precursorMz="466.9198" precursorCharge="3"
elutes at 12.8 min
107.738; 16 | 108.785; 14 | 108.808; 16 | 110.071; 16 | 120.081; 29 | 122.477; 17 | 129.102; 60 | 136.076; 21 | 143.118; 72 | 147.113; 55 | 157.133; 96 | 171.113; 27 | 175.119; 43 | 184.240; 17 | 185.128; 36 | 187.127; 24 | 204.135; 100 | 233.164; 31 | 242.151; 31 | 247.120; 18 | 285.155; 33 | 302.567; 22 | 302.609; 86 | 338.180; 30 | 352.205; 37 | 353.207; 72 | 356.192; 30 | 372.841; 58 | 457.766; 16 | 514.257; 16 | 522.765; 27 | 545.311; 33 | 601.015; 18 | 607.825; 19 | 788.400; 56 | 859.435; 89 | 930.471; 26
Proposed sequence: LAGLNAANENQKR, firm
Chemical formula: C57H99N21O20
Calculated mass: 1397.7375 Da
Error: +0.0 ppm
Explained intensity: 38%
Protein: Dipeptidyl peptidase 3 (ASPBRDRAFT_44409, A0A1L9UIK4)
Residues: 266-278
Protein's organism: Aspergillus brasiliensis
Observed mass: 1397.738 Da
Peak assignments: 157.133 -> a2, 859.435 -> y7, 788.400 -> y6, 175.119 -> y1, 185.128 -> b2, 285.155 -> internal-GLN, 545.311 -> y4, 242.151 -> b3, 356.192 -> internal-AGLN, 522.765 -> y9^2+, 930.471 -> y8, 607.825 -> y11^2+, 514.257 -> y9-17^2+

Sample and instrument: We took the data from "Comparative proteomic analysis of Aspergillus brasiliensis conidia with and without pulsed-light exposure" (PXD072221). Sample species: Aspergillus brasiliensis CBS 101740. Proteins were digested with trypsin. Instrument | Q Exactive HF.